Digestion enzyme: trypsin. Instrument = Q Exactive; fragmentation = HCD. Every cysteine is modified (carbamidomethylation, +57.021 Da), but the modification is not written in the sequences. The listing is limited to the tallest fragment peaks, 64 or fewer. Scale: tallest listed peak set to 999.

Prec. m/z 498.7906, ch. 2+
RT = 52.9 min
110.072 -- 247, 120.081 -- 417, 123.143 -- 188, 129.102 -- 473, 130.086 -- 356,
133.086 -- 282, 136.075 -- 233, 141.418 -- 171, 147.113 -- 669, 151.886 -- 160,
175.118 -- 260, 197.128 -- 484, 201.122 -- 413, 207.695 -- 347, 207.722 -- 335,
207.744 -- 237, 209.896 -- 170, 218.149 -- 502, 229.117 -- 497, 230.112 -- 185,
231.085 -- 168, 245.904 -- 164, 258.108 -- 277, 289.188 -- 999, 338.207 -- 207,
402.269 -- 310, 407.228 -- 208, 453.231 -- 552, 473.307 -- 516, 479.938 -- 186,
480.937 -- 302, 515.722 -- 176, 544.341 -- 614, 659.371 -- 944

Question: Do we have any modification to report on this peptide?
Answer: Yep: cyclisation to pyroglutamate on the N-terminus.

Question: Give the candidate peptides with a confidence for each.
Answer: (pyro)-QLLDAAIAAK - 0.99

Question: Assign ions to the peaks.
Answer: y1-H2O+ (129.102), y1-NH3+ (130.086), y1+ (147.113), a2+ (197.128), y2-NH3+ (201.122), y2+ (218.149), internal-LD (229.117), internal-DAA (258.108), y3+ (289.188), b3+ (338.207), y4+ (402.269), b4+ (453.231), y5+ (473.307), y6+ (544.341), y7+ (659.371)

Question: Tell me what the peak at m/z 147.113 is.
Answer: The signal at m/z 147.113 is annotated y1+: the last residue (K), charge 1+.

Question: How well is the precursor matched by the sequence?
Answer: By calculation the m/z is 498.7898, which means an error of +1.5 ppm.